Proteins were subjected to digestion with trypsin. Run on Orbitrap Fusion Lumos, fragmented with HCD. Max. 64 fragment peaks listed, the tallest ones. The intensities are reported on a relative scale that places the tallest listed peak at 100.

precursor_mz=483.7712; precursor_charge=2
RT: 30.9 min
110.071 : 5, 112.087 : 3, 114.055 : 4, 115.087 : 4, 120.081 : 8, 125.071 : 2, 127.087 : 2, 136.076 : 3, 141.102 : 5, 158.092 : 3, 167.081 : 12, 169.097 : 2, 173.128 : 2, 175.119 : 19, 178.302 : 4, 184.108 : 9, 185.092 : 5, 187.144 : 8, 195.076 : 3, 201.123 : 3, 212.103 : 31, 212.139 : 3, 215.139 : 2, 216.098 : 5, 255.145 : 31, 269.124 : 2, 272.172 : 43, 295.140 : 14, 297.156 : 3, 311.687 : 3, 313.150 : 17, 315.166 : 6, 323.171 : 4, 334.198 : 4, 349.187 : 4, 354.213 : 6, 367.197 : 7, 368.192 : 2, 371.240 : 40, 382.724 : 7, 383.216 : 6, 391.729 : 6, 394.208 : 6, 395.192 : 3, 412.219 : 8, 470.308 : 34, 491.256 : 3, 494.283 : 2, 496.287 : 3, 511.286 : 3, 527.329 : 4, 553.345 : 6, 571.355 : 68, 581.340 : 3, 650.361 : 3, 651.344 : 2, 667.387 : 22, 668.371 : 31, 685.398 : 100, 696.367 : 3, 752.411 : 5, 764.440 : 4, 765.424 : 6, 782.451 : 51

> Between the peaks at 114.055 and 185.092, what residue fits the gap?
The residue mass of alanine (A) is 71.037, which matches the gap of 71.037.

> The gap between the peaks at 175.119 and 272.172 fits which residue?
Gap of 97.053 observed, consistent with residue mass 97.053 for proline (P).

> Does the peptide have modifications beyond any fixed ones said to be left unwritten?
Yes, it bears acetylation on the N-terminus.

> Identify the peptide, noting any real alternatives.
[Acetyl]-AAPNTVVPR
Estimated confidence: 99%
Runners-up: none close

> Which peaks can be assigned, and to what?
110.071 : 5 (unknown), 112.087 : 3 (immonium R-17), 114.055 : 4 (b1), 115.087 : 4 (unknown), 120.081 : 8 (unknown), 125.071 : 2 (unknown), 127.087 : 2 (unknown), 136.076 : 3 (unknown), 141.102 : 5 (int. AP-28), 158.092 : 3 (y1-17), 167.081 : 12 (b2-18), 169.097 : 2 (int. AP), 173.128 : 2 (int. TV-28), 175.119 : 19 (y1), 178.302 : 4 (unknown), 184.108 : 9 (int. PN-28), 185.092 : 5 (b2), 187.144 : 8 (unknown), 195.076 : 3 (unknown), 201.123 : 3 (int. TV), 212.103 : 31 (int. PN), 212.139 : 3 (unknown), 215.139 : 2 (unknown), 216.098 : 5 (int. NT), 255.145 : 31 (y2-17), 269.124 : 2 (unknown), 272.172 : 43 (y2), 295.140 : 14 (int. PNT-18), 297.156 : 3 (int. NTV-18), 311.687 : 3 (unknown), 313.150 : 17 (int. PNT), 315.166 : 6 (int. NTV), 323.171 : 4 (unknown), 334.198 : 4 (y6-18^2), 349.187 : 4 (unknown), 354.213 : 6 (y3-17), 367.197 : 7 (unknown), 368.192 : 2 (unknown), 371.240 : 40 (y3), 382.724 : 7 (y7-18^2), 383.216 : 6 (y7-17^2), 391.729 : 6 (y7^2), 394.208 : 6 (unknown), 395.192 : 3 (unknown), 412.219 : 8 (int. PNTV), 470.308 : 34 (y4), 491.256 : 3 (unknown), 494.283 : 2 (unknown), 496.287 : 3 (unknown), 511.286 : 3 (int. PNTVV), 527.329 : 4 (unknown), 553.345 : 6 (y5-18), 571.355 : 68 (y5), 581.340 : 3 (unknown), 650.361 : 3 (unknown), 651.344 : 2 (unknown), 667.387 : 22 (y6-18), 668.371 : 31 (y6-17), 685.398 : 100 (y6), 696.367 : 3 (unknown), 752.411 : 5 (unknown), 764.440 : 4 (y7-18), 765.424 : 6 (y7-17), 782.451 : 51 (y7)